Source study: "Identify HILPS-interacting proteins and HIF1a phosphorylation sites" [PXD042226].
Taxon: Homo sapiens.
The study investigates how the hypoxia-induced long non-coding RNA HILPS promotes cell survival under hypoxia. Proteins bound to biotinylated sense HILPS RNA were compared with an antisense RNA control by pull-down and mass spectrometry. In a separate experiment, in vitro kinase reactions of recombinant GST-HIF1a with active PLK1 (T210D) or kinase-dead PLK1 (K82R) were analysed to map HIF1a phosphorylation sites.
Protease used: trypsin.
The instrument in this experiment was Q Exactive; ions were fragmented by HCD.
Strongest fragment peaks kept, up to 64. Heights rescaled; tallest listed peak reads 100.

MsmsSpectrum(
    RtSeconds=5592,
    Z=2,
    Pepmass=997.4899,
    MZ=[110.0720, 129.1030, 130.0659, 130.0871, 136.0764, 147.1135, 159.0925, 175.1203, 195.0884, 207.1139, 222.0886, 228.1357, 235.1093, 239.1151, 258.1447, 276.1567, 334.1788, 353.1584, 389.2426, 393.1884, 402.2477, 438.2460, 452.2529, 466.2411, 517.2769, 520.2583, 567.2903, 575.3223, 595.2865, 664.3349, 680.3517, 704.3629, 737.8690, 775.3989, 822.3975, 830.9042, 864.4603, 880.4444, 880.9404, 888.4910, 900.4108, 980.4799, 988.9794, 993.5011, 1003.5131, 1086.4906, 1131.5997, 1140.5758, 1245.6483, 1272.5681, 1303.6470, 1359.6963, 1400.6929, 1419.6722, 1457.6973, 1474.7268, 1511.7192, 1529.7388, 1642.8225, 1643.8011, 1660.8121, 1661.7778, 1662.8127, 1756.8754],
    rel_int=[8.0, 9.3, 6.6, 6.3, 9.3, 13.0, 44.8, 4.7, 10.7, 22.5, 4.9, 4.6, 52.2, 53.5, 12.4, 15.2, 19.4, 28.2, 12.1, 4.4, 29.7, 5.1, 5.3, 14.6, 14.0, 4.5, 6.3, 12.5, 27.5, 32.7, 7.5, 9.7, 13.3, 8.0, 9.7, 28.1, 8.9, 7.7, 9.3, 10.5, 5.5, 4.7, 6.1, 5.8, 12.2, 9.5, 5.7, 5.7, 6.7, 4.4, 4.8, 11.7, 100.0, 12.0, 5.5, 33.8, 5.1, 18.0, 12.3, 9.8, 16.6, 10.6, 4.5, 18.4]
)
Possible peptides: {"AYVWDNNKDLAEWLEK": 0.99}
Error: +3.6 ppm
Backbone bonds with an ion: 14 of 15
Source protein: Acetyl-CoA carboxylase 1 (ACACA, Q13085)
Taxon: Homo sapiens
Order taken from the database: A1-Y2
Assigned peaks:
y1-H2O	129.1030
y1-NH3	130.0871
imm. Y	136.0764
y1	147.1135
imm. W	159.0925
a2	207.1139
b2	235.1093
y2-H2O	258.1447
y2	276.1567
b3	334.1788
y3	389.2426
b4	520.2583
y4	575.3223
y11++	680.3517
y5	704.3629
y12++	737.8690
y6	775.3989
y13-NH3++	822.3975
y13++	830.9042
y14++	880.4444
y14++ 13C	880.9404
y7	888.4910
p-NH3++	988.9794
y8	1003.5131
y9	1131.5997
y10	1245.6483
y11	1359.6963
b12	1419.6722
y12-NH3	1457.6973
y12	1474.7268
y13-NH3	1643.8011
y13	1660.8121